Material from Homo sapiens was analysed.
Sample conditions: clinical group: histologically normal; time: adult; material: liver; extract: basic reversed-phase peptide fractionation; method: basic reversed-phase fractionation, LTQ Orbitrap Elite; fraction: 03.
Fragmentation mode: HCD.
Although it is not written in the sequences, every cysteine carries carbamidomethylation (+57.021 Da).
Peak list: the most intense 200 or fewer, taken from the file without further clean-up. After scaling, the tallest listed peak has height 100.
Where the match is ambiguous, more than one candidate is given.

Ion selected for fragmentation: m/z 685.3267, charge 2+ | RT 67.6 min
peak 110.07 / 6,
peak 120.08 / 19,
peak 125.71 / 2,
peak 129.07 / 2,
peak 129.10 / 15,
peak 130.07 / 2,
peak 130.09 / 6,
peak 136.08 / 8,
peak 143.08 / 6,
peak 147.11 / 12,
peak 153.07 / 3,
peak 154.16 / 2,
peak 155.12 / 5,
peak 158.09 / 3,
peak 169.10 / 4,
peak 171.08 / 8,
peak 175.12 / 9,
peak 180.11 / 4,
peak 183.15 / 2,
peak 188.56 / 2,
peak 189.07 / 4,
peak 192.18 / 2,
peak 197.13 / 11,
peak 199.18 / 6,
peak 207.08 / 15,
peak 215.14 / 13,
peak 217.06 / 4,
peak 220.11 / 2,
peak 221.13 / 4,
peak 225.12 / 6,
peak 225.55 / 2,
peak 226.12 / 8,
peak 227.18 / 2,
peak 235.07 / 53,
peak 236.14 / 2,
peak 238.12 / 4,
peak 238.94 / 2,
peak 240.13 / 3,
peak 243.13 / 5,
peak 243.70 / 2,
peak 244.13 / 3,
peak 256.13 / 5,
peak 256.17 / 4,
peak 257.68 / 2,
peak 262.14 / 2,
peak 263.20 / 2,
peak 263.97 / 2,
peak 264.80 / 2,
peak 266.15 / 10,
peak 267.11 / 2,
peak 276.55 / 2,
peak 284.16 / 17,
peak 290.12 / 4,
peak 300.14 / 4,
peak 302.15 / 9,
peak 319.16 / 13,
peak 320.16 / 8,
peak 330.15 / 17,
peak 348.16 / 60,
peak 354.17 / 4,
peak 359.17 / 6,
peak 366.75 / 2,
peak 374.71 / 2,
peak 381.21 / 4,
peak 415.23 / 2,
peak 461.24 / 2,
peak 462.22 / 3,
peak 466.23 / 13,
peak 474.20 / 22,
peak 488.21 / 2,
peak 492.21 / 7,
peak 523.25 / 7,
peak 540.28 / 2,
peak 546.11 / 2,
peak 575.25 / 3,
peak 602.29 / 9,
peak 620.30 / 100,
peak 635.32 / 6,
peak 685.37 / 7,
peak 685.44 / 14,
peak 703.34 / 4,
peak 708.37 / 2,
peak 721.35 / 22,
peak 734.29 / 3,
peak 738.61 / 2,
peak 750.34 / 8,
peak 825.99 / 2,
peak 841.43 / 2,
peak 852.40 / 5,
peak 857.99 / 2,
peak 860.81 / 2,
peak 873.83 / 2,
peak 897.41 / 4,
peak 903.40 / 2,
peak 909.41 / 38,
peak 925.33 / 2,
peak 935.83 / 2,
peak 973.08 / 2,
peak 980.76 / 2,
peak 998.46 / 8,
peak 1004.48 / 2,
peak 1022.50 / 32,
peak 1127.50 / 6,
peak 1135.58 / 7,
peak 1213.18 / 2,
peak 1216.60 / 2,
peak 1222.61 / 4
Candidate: M(+15.99)SILGMTPGFGDK
How sure: almost certain
Molecular formula: C59H96N14O19S2
Calculated monoisotopic mass: 1368.6418 Da
Backbone bonds with an ion: 12 of 12
From protein: Glutamate dehydrogenase 1, mitochondrial (GLUD1, P00367)
Order not fixed by the main ion series: none
Peak assignments: F immonium = 120.08, y(1)-H2O = 129.10, y(1)-NH3 = 130.09, y(1) = 147.11, b(2)-CH4SO = 171.08, GM internal = 189.07, IL-CO internal = 199.18, a(2) = 207.08, b(2)-H2O = 217.06, IL internal = 227.18, b(2) = 235.07, TPG-H2O internal = 238.12, y(2)-H2O = 244.13, TPG internal = 256.13, y(2) = 262.14, b(3)-CH4SO = 284.16, GMT internal = 290.12, LGM internal = 302.15, y(3) = 319.16, b(3)-H2O = 330.15, b(3) = 348.16, PGFG internal = 359.17, ILGM internal = 415.23, b(4) = 461.24, y(4) = 466.23, PGFGD internal = 474.20, y(5) = 523.25, y(6)-H2O = 602.29, y(6) = 620.30, y(7)-H2O = 703.34, y(7) = 721.35, y(8) = 852.40, y(9) = 909.41, y(10)-H2O = 1004.48, y(10) = 1022.50, y(11) = 1135.58, y(12) = 1222.61